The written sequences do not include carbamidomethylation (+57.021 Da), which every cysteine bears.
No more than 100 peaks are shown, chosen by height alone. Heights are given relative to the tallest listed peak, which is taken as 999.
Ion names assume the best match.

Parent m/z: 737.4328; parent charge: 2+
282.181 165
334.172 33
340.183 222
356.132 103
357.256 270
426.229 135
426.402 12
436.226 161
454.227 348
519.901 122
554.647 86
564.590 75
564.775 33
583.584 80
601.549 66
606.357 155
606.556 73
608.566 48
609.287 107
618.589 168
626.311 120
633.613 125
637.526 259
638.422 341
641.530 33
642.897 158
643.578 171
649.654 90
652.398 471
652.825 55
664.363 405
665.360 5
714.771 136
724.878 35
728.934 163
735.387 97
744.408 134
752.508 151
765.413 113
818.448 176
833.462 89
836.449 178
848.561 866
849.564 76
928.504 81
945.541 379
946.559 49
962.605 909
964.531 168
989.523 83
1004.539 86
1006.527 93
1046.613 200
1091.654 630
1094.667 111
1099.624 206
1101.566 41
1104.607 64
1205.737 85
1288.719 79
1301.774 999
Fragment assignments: 282.181 -> internal IPA | 340.183 -> internal PLE | 357.256 -> y3+ | 454.227 -> internal PLEN | 609.287 -> b6-NH3+ | 626.311 -> b6+ | 638.422 -> y6+ | 664.363 -> internal PLENPI | 728.934 -> p-NH3++ | 818.448 -> b8-H2O+ | 836.449 -> b8+ | 848.561 -> y8+ | 849.564 -> y8+ M+1 | 962.605 -> y9+ | 1004.539 -> b10+ | 1091.654 -> y10+ | 1099.624 -> b11-H2O+ | 1301.774 -> y12+
Leading candidate: ATPLENPIPAIPLK 0.99
Mods: none
Chemical formula: C69H116N16O19
Calculated monoisotopic mass: 1472.8603 Da
Mass error: -6.3 ppm
Matched intensity: 56%
Cleavages seen: 7 of 13
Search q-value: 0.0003
Neutral mass: 1472.851 Da
Order taken from the database: A1-T2, P3-L4, P7-I8, P9-A10, P12-K14

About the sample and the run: Protein cleavage by trypsin. What were the spectra measured on? timsTOF Pro.